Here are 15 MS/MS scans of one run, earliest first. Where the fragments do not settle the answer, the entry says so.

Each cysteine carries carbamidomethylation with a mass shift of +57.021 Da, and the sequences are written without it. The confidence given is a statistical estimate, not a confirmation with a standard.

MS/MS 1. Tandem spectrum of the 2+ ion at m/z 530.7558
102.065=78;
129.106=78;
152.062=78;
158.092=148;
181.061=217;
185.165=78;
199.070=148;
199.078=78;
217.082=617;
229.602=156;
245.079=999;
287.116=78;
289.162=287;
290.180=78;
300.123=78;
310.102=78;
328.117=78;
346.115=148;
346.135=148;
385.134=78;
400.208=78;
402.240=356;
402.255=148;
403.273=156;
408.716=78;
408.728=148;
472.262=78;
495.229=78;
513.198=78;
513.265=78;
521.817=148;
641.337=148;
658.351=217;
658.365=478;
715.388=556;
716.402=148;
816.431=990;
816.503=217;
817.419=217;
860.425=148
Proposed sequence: DETGQQLGGR, 99%
Mods: none | Backbone bonds with an ion: 5 of 9 | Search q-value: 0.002 | Order not fixed by the main ion series: D1-E2, G8-R10
Fragment matches: {"245.079": "b(2)", "816.431": "y(8)", "217.082": "a(2)", "715.388": "y(7)", "658.365": "y(6)", "402.240": "y(4)", "289.162": "y(3)", "158.092": "y(1)-NH3", "346.115": "b(3)", "641.337": "y(6)-NH3", "716.402": "y(7) M+1", "328.117": "b(3)-H2O", "385.134": "b(4)-H2O", "400.208": "y(8)-NH3 2+", "408.716": "y(8) 2+", "513.198": "b(5)-H2O", "513.265": "y(5)-NH3"}

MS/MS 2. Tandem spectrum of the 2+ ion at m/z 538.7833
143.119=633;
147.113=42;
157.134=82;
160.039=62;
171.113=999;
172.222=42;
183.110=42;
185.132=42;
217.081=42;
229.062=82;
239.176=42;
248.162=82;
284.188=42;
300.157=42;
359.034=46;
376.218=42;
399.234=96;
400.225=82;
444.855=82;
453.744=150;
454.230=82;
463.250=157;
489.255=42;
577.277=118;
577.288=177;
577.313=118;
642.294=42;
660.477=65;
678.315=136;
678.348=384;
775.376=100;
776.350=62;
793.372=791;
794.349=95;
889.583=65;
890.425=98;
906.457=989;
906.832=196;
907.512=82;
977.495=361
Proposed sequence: VALDTNSQTK, 99%
Mods: none | Backbone bonds with an ion: 9 of 9 | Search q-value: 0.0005 | Order not fixed by the main ion series: none
Fragment matches: {"171.113": "b(2)", "906.457": "y(8)", "793.372": "y(7)", "143.119": "a(2)", "678.348": "y(6)", "977.495": "y(9)", "577.288": "y(5)", "463.250": "y(4)", "453.744": "y(8) 2+", "775.376": "y(7)-H2O", "399.234": "b(4)", "157.134": "internal-AL-CO", "248.162": "y(2)", "776.350": "y(7)-NH3", "147.113": "y(1)", "185.132": "internal-AL", "217.081": "internal-DT", "284.188": "b(3)", "300.157": "internal-ALD", "376.218": "y(3)", "489.255": "y(9) 2+"}

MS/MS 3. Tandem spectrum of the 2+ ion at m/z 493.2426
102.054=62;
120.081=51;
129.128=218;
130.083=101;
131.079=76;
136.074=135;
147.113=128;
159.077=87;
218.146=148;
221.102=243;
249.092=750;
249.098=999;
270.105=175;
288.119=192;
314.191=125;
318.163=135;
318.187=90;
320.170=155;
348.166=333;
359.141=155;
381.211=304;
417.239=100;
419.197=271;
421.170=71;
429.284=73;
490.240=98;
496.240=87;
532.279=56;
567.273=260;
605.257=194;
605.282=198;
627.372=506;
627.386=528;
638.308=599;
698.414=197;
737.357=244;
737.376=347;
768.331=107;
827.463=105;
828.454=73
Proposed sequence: (-17.03)-QHVAADYAK, 99%
Mods: cyclisation to pyroglutamate on the N-terminus | Backbone bonds with an ion: 7 of 8 | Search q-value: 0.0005 | Order not fixed by the main ion series: Q1-H2
Fragment matches: {"249.098": "b(2)", "638.308": "y(6)", "737.376": "y(7)", "348.166": "b(3)", "381.211": "y(3)", "419.197": "b(4)", "567.273": "y(5)", "221.102": "a(2)", "605.257": "b(6)", "320.170": "a(3)", "218.146": "y(2)", "136.074": "immonium Y", "147.113": "y(1)", "768.331": "b(7)", "130.083": "y(1)-NH3", "490.240": "b(5)", "496.240": "y(4)", "421.170": "internal-AADY"}

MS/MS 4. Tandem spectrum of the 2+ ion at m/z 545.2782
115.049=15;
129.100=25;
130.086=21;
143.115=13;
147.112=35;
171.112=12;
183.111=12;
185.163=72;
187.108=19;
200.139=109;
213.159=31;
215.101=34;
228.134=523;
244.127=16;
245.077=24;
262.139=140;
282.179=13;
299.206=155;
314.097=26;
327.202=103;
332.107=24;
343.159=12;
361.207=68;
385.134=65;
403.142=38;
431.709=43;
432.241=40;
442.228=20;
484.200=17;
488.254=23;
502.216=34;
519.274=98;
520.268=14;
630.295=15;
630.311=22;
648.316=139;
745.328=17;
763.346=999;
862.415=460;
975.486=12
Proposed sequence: GGLVDESAVDK, 99%
Mods: none | Backbone bonds with an ion: 9 of 10 | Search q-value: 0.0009 | Order not fixed by the main ion series: none
Fragment matches: {"763.346": "y(7)", "228.134": "b(3)", "862.415": "y(8)", "299.206": "a(4)", "262.139": "y(2)", "648.316": "y(6)", "200.139": "a(3)", "327.202": "b(4)", "519.274": "y(5)", "185.163": "internal-LV-CO", "361.207": "y(3)", "431.709": "y(8) 2+", "432.241": "y(4)", "403.142": "internal-DESA", "147.112": "y(1)", "215.101": "internal-VD", "213.159": "internal-LV", "314.097": "internal-DES-H2O", "129.100": "y(1)-H2O", "245.077": "internal-DE", "332.107": "internal-DES", "488.254": "y(9) 2+", "630.311": "y(6)-H2O", "130.086": "y(1)-NH3", "442.228": "b(5)", "187.108": "internal-VD-CO", "745.328": "y(7)-H2O", "244.127": "y(2)-H2O", "115.049": "b(2)", "520.268": "y(5) M+1", "143.115": "internal-GL-CO", "171.112": "internal-GL", "975.486": "y(9)"}

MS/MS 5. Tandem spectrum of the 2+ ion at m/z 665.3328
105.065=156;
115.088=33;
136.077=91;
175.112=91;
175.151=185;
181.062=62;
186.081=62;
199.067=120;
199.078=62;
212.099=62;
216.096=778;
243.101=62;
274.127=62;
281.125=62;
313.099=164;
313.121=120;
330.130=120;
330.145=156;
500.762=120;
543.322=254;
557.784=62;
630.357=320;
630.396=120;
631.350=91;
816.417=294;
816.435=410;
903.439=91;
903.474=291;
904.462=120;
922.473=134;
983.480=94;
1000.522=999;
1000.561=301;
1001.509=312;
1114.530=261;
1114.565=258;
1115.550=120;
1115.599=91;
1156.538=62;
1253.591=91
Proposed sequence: SQNPSWSPSAIR, 99%
Mods: none | Backbone bonds with an ion: 6 of 11 | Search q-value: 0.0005 | Order not fixed by the main ion series: S1-Q2, P8-R12
Fragment matches: {"1000.522": "y(9)", "216.096": "b(2)", "816.435": "y(7)", "630.357": "y(6)", "1001.509": "y(9) M+1", "903.474": "y(8)", "1114.565": "y(10)", "543.322": "y(5)", "330.145": "b(3)", "199.067": "b(2)-NH3", "313.121": "b(3)-NH3", "500.762": "y(9) 2+", "904.462": "y(8) M+1", "1115.550": "y(10) M+1", "983.480": "y(9)-NH3", "631.350": "y(6) M+1", "212.099": "internal-NP", "557.784": "y(10) 2+"}

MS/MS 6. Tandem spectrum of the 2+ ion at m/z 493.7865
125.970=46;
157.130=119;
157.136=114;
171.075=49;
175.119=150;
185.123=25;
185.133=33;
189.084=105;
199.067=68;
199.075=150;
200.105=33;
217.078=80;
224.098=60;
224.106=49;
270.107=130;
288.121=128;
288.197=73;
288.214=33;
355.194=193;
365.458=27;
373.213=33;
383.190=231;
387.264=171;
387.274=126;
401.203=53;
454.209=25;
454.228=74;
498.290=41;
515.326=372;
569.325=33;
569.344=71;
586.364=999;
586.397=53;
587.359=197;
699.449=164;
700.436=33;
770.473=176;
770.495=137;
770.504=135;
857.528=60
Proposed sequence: ESAIAQVLR, 99%
Mods: none | Backbone bonds with an ion: 8 of 8 | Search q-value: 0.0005 | Order not fixed by the main ion series: none
Fragment matches: {"586.364": "y(5)", "515.326": "y(4)", "383.190": "b(4)-H2O", "587.359": "y(5) M+1", "699.449": "y(6)", "175.119": "y(1)", "199.075": "b(2)-H2O", "770.495": "y(7)", "270.107": "b(3)-H2O", "288.121": "b(3)", "387.274": "y(3)", "189.084": "a(2)", "217.078": "b(2)", "454.228": "b(5)-H2O", "288.197": "y(2)", "569.344": "y(5)-NH3", "857.528": "y(8)", "401.203": "b(4)", "498.290": "y(4)-NH3", "200.105": "internal-AQ", "373.213": "a(4)"}

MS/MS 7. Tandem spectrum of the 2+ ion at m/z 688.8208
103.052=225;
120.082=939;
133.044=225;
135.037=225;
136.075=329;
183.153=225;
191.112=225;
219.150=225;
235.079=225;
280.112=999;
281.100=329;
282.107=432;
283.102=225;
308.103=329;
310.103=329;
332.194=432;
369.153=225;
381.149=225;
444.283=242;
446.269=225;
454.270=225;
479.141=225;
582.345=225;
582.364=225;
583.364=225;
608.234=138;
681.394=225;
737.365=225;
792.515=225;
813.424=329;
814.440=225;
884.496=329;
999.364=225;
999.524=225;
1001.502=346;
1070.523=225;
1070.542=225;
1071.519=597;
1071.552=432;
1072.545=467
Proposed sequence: CFADAGYFINAK, 60%
Fragment matches: {"280.112": "a(2)", "120.082": "immonium F", "332.194": "y(3)", "136.075": "immonium Y", "308.103": "b(2)", "133.044": "a(1)"}

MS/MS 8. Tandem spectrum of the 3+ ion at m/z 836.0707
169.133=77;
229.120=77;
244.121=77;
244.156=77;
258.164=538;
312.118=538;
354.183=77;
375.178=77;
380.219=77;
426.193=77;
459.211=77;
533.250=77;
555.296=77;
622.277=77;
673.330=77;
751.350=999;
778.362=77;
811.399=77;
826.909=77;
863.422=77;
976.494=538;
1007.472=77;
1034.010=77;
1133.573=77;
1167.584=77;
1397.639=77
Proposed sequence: ENPVDPTLDKTYAAQLQSMCPK, 90%
Mods: only the fixed ones | Backbone bonds with an ion: 7 of 21 | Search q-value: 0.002 | Order not fixed by the main ion series: E1-V4, P6-K10, T11-Y12, A13-Q15, L16-Q17, S18-C20, P21-K22
Fragment matches: {"976.494": "y(17) 2+", "244.156": "y(2)", "555.296": "b(10) 2+", "622.277": "y(5)", "863.422": "y(7)", "1034.010": "y(18) 2+", "1133.573": "y(10)", "1397.639": "y(12)"}

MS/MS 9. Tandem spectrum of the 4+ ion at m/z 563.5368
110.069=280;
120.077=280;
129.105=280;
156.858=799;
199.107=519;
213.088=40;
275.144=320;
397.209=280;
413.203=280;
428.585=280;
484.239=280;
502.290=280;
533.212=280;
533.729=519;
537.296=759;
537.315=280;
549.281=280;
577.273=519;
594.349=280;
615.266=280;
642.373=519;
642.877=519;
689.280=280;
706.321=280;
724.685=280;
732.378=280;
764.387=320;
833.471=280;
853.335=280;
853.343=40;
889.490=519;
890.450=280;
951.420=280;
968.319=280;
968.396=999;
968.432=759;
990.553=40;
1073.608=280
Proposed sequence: TPTNYFEDPIAIGAFHAMKK, 90%
Mods: none | Backbone bonds with an ion: 7 of 19 | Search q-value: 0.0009 | Protein's organism: Vitis vinifera | Order not fixed by the main ion series: T1-P2, T3-Y5, P9-I10, A11-I12, G13-K20
Fragment matches: {"968.396": "b(8)", "537.296": "y(10) 2+", "199.107": "b(2)", "577.273": "b(5)", "642.373": "y(12) 2+", "642.877": "y(12) 2+ M+1", "889.490": "y(8)", "764.387": "y(14) 2+", "110.069": "immonium H", "129.105": "y(1)-H2O", "397.209": "internal-DPIA", "428.585": "y(12) 3+", "706.321": "b(6)-H2O", "1073.608": "y(10)", "853.343": "b(7)"}

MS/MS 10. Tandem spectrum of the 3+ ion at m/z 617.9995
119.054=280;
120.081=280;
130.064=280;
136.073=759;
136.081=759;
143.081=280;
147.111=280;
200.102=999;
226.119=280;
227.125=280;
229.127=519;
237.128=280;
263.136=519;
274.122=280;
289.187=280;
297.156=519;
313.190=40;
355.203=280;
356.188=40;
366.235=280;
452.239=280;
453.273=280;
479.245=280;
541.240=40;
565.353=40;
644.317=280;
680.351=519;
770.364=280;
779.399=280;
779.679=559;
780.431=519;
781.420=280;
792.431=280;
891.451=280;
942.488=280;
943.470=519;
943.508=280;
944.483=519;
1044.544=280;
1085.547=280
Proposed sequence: AQLPQASITYVDLYAAK, 99%
Mods: none | Backbone bonds with an ion: 9 of 16 | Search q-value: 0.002 | Order not fixed by the main ion series: A1-Q2, P4-T9
Fragment matches: {"200.102": "b(2)", "136.073": "immonium Y", "297.156": "internal-PQA", "680.351": "y(6)", "147.111": "y(1)", "289.187": "y(3)", "452.239": "y(4)", "779.399": "y(7)", "792.431": "b(8)-NH3", "942.488": "y(8)", "313.190": "b(3)", "565.353": "y(5)"}

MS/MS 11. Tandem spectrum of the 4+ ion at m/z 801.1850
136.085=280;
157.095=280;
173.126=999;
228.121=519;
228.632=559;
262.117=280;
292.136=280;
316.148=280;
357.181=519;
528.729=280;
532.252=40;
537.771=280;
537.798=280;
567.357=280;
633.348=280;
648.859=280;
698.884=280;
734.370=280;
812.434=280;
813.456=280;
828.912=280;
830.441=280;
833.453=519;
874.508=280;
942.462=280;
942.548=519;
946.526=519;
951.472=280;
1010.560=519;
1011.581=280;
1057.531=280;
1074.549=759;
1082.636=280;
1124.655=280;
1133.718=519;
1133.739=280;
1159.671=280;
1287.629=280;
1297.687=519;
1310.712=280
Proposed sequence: SLDAPLHVINVHVYQNTILPM(+15.99)QQGGLISK, 90%
Mods: oxidation on M21 | Backbone bonds with an ion: 9 of 28 | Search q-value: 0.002 | Order not fixed by the main ion series: S1-D3, A4-H7, N10-V11, V13-T17, P20-M21, Q22-K29
Fragment matches: {"173.126": "a(2)", "1074.549": "y(10)", "833.453": "b(8)", "946.526": "b(9)", "1010.560": "y(10)-CH4SO", "316.148": "b(3)", "537.771": "y(10) 2+", "648.859": "b(12) 2+", "734.370": "b(7)", "812.434": "y(8)-H2O", "813.456": "y(8)-NH3", "830.441": "y(8)", "942.462": "b(17)-H2O 2+", "951.472": "b(17) 2+", "1057.531": "y(10)-NH3", "1159.671": "b(11)"}

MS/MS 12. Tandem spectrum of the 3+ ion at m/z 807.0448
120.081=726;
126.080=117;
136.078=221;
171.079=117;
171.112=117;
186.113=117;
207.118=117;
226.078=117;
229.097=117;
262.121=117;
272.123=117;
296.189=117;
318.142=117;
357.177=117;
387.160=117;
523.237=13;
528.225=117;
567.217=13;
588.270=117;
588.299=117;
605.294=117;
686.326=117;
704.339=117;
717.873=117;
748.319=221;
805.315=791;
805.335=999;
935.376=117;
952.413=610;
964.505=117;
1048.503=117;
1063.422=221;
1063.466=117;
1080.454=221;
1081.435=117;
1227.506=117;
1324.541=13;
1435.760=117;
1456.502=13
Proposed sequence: LSLTSTDVFNNFQFGCGQNNR, 90%
Mods: only the fixed ones | Backbone bonds with an ion: 7 of 20 | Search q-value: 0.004 | Order not fixed by the main ion series: L1-F9, G17-R21
Fragment matches: {"805.335": "y(7)", "120.081": "immonium F", "952.413": "y(8)", "748.319": "y(6)", "1063.422": "y(9)-NH3", "1080.454": "y(9)", "229.097": "internal-NN", "262.121": "internal-FN", "296.189": "b(3)-H2O", "588.299": "y(5)", "935.376": "y(8)-NH3", "964.505": "b(9)", "1227.506": "y(10)", "523.237": "internal-FNNF", "1324.541": "y(11)-NH3"}

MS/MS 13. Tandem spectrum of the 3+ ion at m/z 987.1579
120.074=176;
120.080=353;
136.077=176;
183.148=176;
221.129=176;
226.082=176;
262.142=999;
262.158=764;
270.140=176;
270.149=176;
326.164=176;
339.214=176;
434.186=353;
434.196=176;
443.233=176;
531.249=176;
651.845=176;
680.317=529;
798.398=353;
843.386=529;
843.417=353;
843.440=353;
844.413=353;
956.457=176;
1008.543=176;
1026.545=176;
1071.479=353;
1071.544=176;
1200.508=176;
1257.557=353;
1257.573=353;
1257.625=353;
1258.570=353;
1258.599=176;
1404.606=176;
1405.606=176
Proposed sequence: VTSLQNTAPLPTFANFGEDLYFVGDSR, 90%
Mods: none | Backbone bonds with an ion: 9 of 26 | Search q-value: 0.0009 | Order not fixed by the main ion series: V1-N15, F22-V23, G24-D25, S26-R27
Fragment matches: {"262.158": "y(2)", "680.317": "y(6)", "843.386": "y(7)", "120.080": "immonium F", "798.398": "b(8)-NH3", "1071.479": "y(9)", "1257.573": "y(11)", "1258.570": "y(11) M+1", "136.077": "immonium Y", "270.140": "internal-TAP", "270.149": "b(3)-H2O", "434.196": "y(4)", "531.249": "internal-PTFAN", "956.457": "y(8)", "1008.543": "b(10)-NH3", "1200.508": "y(10)", "1404.606": "y(12)", "1405.606": "y(12) M+1"}

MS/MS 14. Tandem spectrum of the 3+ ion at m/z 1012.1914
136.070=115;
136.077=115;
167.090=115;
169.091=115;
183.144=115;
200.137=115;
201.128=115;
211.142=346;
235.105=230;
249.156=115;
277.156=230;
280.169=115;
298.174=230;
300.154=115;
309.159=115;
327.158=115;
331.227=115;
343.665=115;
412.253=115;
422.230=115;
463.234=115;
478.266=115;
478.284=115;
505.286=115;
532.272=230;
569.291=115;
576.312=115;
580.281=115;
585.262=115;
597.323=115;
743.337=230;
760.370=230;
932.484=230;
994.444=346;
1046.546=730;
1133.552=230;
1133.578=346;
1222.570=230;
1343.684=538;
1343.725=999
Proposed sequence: YANNPSLYAVELINEPLSPGATLEMVTK, 90%
Mods: none | Backbone bonds with an ion: 9 of 27 | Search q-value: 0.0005 | Order not fixed by the main ion series: Y1-A2, N4-L7, Y8-A9, V10-E11, L12-E15, P16-L17, P19-E24, M25-K28
Fragment matches: {"1343.725": "y(13)", "1046.546": "y(10)", "1343.684": "y(25) 2+", "211.142": "internal-PL", "994.444": "b(9)", "1133.578": "y(11)", "235.105": "b(2)", "277.156": "internal-LY", "298.174": "internal-PSL", "532.272": "internal-PSLYA", "743.337": "b(7)-NH3", "760.370": "b(7)", "932.484": "y(9)-NH3", "1222.570": "b(11)", "136.077": "immonium Y", "183.144": "internal-PL-CO", "249.156": "internal-LY-CO", "300.154": "internal-AVE", "327.158": "internal-PGAT", "478.266": "y(4)", "569.291": "internal-PGATLE"}

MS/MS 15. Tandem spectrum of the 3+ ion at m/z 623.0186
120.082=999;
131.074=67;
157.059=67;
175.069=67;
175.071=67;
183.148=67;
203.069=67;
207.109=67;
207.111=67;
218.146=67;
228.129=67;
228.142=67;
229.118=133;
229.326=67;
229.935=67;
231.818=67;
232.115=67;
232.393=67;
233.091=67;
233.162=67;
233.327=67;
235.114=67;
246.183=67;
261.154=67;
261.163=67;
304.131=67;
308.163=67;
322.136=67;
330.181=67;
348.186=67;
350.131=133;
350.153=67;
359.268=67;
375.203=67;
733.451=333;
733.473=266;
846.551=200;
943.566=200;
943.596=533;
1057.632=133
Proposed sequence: SDFLSFLNPIINFLVK, 99%
Mods: none | Backbone bonds with an ion: 8 of 15 | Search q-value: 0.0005 | Protein's organism: Vitis vinifera | Order not fixed by the main ion series: S1-D2, L4-L7, I11-F13, V15-K16
Fragment matches: {"120.082": "immonium F", "943.596": "y(8)", "733.451": "y(6)", "846.551": "y(7)", "350.131": "b(3)", "1057.632": "y(9)", "175.071": "a(2)", "203.069": "b(2)", "233.162": "internal-FL-CO", "246.183": "y(2)", "261.163": "internal-FL", "322.136": "a(3)", "359.268": "y(3)", "375.203": "internal-FLN"}

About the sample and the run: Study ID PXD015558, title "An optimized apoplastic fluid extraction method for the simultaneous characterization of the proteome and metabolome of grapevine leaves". The sample is from Vitis vinifera. The study optimises a vacuum-infiltration-centrifugation method to extract apoplastic fluid from grapevine leaves for simultaneous proteome and metabolome profiling. Two cultivars, Trincadeira and Regent, were sampled from clonal plants. Proteins were fractionated by 1D gel and digested in-gel. The sample: material: leaf apoplastic fluid; extract: apoplastic proteins, methanol/ammonium acetate precipitated, in-gel trypsin digest. Protease: trypsin. These spectra were measured on TripleTOF 6600.